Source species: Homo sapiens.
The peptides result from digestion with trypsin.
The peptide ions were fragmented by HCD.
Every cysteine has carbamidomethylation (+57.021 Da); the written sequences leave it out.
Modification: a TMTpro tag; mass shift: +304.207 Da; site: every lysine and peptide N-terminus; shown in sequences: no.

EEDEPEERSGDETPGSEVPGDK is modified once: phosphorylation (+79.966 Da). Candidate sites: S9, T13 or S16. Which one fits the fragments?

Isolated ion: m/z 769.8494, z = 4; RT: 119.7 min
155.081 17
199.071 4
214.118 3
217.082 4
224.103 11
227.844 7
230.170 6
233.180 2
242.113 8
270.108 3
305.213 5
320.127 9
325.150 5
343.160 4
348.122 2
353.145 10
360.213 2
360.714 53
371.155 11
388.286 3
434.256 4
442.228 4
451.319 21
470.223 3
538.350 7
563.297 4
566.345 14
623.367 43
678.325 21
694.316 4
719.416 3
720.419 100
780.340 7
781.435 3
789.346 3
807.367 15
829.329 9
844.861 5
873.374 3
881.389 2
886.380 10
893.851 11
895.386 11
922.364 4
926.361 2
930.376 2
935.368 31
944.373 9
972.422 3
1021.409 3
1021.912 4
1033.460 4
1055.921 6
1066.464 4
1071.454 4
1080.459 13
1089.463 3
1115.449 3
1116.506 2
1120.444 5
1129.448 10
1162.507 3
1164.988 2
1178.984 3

The residue carrying it is S9: EEDEPEERS(+79.97)GDETPGSEVPGDK. A fit to b11++ at 829.329 and b12++ at 893.851 is obtained with S9 and not with T13. b11++ at 829.329, b12++ at 893.851 and b13++ at 944.373 can be explained by S9 but not by S16.

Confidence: 99%
Peak identities:
155.08,int. PG
199.07,int. SE-H2O
217.08,int. SE
224.10,int. PGS-H2O
242.11,int. PGS
270.11,int. PGD
305.21,whole tag
343.16,int. TPGS
360.71,y4++
371.16,int. PGSE
434.26,b1+
451.32,y1+
470.22,int. PGSEV
563.30,b2+
566.35,y2+
623.37,y3+
678.33,b3+
694.32,b9-H3PO4++
720.42,y4+
780.34,b11-H3PO4++
807.37,b4+
829.33,b11++
844.86,b12-H3PO4++
893.85,b12++
895.39,b13-H3PO4++
935.37,b13-H2O++
944.37,b13++
972.42,b15-H3PO4++
1021.41,b15++
1021.91,b15++ iso1
1033.46,b6+
1055.92,b16-H2O++
1080.46,b17-H3PO4++
1120.44,b17-H2O++
1129.45,b17++
1162.51,b7+
1178.98,b18++